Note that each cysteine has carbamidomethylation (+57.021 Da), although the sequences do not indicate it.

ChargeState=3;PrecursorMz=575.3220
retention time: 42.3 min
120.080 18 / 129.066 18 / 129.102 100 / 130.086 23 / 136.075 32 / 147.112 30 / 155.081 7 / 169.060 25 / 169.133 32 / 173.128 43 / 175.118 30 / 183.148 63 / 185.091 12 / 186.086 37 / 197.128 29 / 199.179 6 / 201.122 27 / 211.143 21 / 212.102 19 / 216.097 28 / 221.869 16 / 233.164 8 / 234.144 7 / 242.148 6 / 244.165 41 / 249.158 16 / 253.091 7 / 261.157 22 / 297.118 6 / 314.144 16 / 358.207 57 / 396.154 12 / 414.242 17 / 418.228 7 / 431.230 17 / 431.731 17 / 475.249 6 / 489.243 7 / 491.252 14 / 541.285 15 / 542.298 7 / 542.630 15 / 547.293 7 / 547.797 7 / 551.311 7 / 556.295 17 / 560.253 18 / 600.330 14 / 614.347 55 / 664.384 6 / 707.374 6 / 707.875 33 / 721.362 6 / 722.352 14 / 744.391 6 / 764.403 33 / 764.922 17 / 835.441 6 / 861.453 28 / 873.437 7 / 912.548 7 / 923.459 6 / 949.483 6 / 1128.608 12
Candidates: {"VPLSQATDGLKPVSSPK": "very high"}
PTMs: none
Calculated monoisotopic mass: 1722.9516 Da
Intensity explained: 33%
Backbone bonds with an ion: 9 of 16
Source protein: Tubulin monoglutamylase TTLL4 (Ttll4, Q80UG8)
Residues whose order the peaks leave open: S4-Q5, A6-D8, G9-K11, P12-V13
Marked peaks: 129.102 [y1-H2O], 130.086 [y1-NH3], 147.112 [y1], 169.133 [a2], 197.128 [b2], 244.165 [y2], 418.228 [y4], 542.298 [y16+++], 547.293 [b11-NH3++], 547.797 [b11-NH3++ 13C], 556.295 [y11-NH3++], 600.330 [y12++], 614.347 [y6], 707.875 [y14++], 912.548 [y9]

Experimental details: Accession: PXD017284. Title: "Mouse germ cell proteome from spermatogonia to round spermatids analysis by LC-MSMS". Species of origin: Mus musculus. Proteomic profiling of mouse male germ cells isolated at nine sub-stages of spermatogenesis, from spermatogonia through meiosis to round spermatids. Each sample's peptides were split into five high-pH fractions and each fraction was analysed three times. Sample details: material: male germ cells; fraction: fraction 4. Digestion was done with trypsin. Instrument: Q Exactive HF; fragmentation: HCD.